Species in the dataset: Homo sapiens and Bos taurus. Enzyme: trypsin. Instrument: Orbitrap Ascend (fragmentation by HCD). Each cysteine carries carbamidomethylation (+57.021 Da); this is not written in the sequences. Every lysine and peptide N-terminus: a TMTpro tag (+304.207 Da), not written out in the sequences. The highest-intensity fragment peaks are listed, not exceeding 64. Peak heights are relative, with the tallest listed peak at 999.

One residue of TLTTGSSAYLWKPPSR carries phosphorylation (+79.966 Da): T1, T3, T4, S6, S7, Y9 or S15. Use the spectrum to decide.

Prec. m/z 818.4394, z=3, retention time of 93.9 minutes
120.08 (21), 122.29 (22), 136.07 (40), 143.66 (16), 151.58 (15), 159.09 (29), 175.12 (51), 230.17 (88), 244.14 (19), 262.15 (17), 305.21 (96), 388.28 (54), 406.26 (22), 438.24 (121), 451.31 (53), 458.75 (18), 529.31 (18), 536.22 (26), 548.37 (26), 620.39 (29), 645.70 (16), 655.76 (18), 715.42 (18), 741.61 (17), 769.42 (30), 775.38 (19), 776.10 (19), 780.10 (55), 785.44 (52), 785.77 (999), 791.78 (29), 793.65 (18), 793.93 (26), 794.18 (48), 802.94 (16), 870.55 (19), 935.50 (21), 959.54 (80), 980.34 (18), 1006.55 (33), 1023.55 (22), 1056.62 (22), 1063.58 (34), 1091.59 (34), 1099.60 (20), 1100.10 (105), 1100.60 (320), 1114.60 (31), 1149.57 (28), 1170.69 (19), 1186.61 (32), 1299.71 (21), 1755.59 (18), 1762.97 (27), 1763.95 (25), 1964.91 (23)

The site that agrees with y4 at 536.22, b12++ at 959.54 and b9 at 1186.61 is S15 and not Y9. Checked against y4 at 536.22, b12++ at 959.54 and b9 at 1186.61: S15 fits, no fit for S7. The evidence from y4 at 536.22, b12++ at 959.54 and b9 at 1186.61 fits S15 and not S6. Answer: S15 (TLTTGSSAYLWKPPS[+79.9663]R).

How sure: 99%
Marked peaks: 785.77 [prec-H3PO4+++]; 438.24 [y4-H3PO4]; 305.21 [cleaved tag]; 959.54 [b12++]; 175.12 [y1]; 136.07 [imm Y]; 1186.61 [b9]; 159.09 [imm W]; 620.39 [b3]; 536.22 [y4]; 1023.55 [b8]; 1056.62 [y6-H3PO4]; 406.26 [b1]; 1299.71 [b10]; 244.14 [y2-H3PO4]; 870.55 [y5-H3PO4]